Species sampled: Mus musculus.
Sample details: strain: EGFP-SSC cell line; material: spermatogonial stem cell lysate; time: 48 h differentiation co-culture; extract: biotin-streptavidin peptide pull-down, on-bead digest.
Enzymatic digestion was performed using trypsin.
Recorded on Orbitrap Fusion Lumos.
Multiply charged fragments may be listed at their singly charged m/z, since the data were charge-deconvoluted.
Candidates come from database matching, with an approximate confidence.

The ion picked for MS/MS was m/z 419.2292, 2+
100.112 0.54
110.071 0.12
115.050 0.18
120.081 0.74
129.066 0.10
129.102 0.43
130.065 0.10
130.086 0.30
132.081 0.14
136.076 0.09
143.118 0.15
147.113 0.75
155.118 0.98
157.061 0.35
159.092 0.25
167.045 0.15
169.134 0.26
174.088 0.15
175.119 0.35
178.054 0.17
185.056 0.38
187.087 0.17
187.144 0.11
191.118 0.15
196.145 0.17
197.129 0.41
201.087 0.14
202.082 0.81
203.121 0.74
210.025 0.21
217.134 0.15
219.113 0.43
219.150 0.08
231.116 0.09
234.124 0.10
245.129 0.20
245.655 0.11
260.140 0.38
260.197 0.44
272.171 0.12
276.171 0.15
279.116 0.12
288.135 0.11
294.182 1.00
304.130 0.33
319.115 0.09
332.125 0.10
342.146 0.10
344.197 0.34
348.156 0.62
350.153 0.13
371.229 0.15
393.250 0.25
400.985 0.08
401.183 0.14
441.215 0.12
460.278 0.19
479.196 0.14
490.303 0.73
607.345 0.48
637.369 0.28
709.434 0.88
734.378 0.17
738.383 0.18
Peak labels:
m/z 147.113: y1
m/z 294.182: y2
m/z 393.250: y3
m/z 490.303: y4
m/z 245.655: y4++
m/z 637.369: y5
m/z 201.087: b2
m/z 348.156: b3
m/z 129.102: y1-H2O
m/z 130.086: y1-NH3
m/z 276.171: y2-H2O
m/z 344.197: int FPV
m/z 120.081: imm F
Ranking:
* EAFPVFK (prob. 0.98)
Modified residues: none | Molecular formula: C42H60N8O10 | Precursor error: +0.7 ppm | Matched intensity: 32% | Cleavages seen: 5 of 6 | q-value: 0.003 | Organism: Mus musculus | Precursor neutral mass: 836.444 Da | Cleavage: one end was not made by the enzyme | Residues whose order the peaks leave open: E1-A2